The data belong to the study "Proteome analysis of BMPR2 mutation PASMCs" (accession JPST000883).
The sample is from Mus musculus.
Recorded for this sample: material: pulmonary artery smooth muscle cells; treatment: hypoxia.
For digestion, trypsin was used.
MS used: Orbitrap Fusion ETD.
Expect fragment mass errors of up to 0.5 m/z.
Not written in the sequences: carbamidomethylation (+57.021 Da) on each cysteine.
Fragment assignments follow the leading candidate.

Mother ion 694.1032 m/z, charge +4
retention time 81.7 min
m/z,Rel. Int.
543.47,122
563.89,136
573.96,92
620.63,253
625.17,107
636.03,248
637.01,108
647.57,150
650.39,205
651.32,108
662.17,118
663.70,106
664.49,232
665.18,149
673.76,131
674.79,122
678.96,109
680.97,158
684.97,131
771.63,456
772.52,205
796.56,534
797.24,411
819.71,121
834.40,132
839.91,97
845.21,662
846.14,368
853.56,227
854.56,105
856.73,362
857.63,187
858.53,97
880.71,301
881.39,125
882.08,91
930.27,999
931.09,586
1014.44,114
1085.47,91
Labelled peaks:
ion	m/z
y10²⁺	573.96
y11²⁺	647.57
y13²⁺	771.63
y14²⁺	845.21
y14³⁺	563.89
y15²⁺	880.71
y16³⁺	625.17
y22³⁺	796.56
y23³⁺	834.40
b11	1014.44
b12	1085.47
Best hit: AMALPSSGEGLAFFTFPNIDSPTKFK, 90%
Mods: none | Elemental formula: C129H193N29O37S | Theoretical neutral mass: 2772.3833 Da | Mass error: +0.1 ppm | Share of listed intensity explained: 31% | Bond coverage: 8 of 25 | Neutral mass: 2772.384 Da